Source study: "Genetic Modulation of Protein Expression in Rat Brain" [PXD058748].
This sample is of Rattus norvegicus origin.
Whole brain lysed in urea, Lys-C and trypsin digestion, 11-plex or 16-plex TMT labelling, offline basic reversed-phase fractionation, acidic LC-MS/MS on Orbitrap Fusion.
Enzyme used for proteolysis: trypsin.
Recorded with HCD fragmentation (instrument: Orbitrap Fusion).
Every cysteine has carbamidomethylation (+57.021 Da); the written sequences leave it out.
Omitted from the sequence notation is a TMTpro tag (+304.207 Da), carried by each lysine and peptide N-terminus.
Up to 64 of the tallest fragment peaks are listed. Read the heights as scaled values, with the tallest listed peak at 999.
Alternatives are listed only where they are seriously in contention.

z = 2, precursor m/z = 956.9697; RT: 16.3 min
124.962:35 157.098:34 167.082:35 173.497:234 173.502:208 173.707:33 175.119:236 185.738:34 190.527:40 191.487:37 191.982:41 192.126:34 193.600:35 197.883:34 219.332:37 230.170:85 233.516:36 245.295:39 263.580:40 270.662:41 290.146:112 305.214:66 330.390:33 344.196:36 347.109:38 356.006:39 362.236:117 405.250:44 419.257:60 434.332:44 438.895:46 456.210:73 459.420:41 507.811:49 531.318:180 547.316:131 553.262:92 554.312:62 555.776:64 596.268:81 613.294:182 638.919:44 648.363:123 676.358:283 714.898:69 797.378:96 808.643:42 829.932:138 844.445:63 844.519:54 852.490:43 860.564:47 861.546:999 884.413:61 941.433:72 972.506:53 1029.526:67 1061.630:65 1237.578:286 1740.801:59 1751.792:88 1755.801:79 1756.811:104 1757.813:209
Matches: {"GGQEPAGAGSPSPPEDR": 0.99}
Formula: C73[13C]7H126N22[15N]2O30
Mass error: +0.1 ppm
Share of listed intensity explained: 34%
Bonds covered: 11 of 16
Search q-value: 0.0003
Source protein: Protocadherin 1 (Pcdh1, A0A8I5XVV3)
Protein's organism: Rattus norvegicus
Precursor neutral mass: 1911.925 Da
Marked peaks: y(1) 175.119 | y(2) 290.146 | cleaved tag 305.214 | b(1) 362.236 | b(2) 419.257 | b(3) 547.316 | y(5)-NH3 596.268 | y(5) 613.294 | a(4) 648.363 | b(4) 676.358 | y(7) 797.378 | b(6) 844.445 | y(8) 884.413 | y(9) 941.433 | b(8) 972.506 | b(9) 1029.526 | y(13) 1237.578